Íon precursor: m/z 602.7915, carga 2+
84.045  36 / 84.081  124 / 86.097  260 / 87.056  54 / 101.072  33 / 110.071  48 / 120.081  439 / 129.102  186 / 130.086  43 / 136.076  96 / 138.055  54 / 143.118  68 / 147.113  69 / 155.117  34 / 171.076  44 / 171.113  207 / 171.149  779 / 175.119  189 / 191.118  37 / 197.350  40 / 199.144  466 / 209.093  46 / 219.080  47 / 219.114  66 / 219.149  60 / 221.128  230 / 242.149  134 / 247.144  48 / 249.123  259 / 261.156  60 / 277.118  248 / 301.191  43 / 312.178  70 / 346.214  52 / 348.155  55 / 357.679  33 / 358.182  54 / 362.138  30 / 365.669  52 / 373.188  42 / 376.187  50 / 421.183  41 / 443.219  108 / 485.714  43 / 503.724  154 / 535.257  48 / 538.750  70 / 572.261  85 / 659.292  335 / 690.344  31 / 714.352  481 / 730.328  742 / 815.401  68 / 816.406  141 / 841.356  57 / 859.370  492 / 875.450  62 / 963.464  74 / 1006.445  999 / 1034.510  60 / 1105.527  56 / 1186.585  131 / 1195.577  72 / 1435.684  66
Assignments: 175.119 y1+ | 312.178 y2+ | 443.219 y3+ | 572.261 y4+ | 659.292 y5+ | 730.328 y6+ | 365.669 y6++ | 859.370 y7+ | 1006.445 y8+ | 503.724 y8++ | 199.144 b2+ | 346.214 b3+ | 841.356 y7-H2O+ | 421.183 y7-H2O++ | 171.149 a2+ | 219.149 internal-VF-CO | 247.144 internal-VF | 249.123 internal-FE-CO | 277.118 internal-FE | 348.155 internal-FEA | 376.187 internal-VFE | 84.045 immonium E-H2O | 110.071 immonium H | 120.081 immonium F
Best hit: VVFEASEMHR
Assignment confidence: secure
Modifications: none
Calculated mass: 1203.5706 Da
Error: -1.8 ppm
Matched intensity: 62%
Bonds covered: 8 of 9
Organism: Sordaria macrospora
Precursor neutral mass: 1203.568 Da

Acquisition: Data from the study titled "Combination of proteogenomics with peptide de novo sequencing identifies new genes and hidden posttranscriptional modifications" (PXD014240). Origin (species): Sordaria macrospora. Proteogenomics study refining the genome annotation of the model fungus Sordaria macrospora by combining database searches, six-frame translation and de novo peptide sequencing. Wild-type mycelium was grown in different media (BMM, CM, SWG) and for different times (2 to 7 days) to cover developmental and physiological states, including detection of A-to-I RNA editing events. Experimental condition: strain: R19027 (wild type); genotype: wild type; genome: PRJNA391581; material: mycelium; time: 7 days; medium: BMM liquid medium; method: trypsin digestion, pH 8. The sample was digested using trypsin.